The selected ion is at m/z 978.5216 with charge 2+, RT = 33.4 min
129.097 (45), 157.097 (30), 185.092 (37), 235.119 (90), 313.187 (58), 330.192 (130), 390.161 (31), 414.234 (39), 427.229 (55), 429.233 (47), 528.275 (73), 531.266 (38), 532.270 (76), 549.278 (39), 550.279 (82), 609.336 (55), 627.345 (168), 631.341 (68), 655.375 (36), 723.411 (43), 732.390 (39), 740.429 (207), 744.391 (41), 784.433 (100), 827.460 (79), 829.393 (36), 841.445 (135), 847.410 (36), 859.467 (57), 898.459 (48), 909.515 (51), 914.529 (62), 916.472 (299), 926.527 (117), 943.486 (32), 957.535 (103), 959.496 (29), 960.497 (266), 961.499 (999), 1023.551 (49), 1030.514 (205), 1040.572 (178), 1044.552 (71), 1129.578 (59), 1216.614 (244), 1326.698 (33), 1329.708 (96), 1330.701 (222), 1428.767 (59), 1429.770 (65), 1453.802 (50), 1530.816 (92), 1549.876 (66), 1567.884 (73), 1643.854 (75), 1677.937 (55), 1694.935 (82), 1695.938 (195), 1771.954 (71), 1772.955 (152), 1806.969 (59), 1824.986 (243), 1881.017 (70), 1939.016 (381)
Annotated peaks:
mz,ion
390.16,y4
631.34,y6
732.39,y7
916.47,y9
1030.51,y10
1129.58,y11
1216.61,y12
1329.71,y13
1428.77,y14
1643.85,y16
1771.95,y17
185.09,b2
313.19,b3
427.23,b4
528.28,b5
627.35,b6
740.43,b7
827.46,b8
926.53,b9
1040.57,b10
1453.80,b14
1694.94,b16
1881.02,b18
898.46,y9-H2O
609.34,b6-H2O
1023.55,b10-NH3
1806.97,b17-NH3
157.10,a2
414.23,internal-ISVN
655.38,internal-PSTKLQ
1429.77,y14 13C
Matches: {"SPKNTVISVNPSTKLQEGG": "near certain, 99%"}
Formula: C83H142N24O30
Theoretical neutral mass: 1955.0324 Da
Mass error: -1.9 ppm
Matched intensity: 40%
Cleavages seen: 15 of 18
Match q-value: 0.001
Protein: Vascular cell adhesion protein 1 (VCAM1, P19320)
Residues: 222-240
Measured neutral mass: 1955.029 Da
Stretches of unproven order: S1-P2, P11-S12, E17-G18

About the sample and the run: Species of origin: Homo sapiens. The sample: strain: C1R.B*07:02; material: B-lymphoblastoid cells; genotype: transfected with HLA-B*07:02; treatment: uninfected; extract: HLA class I peptides immunopurified with W6/32 antibody; fraction: pool 3. Enzyme: none (no digestion step). Instrument of acquisition: Q Exactive.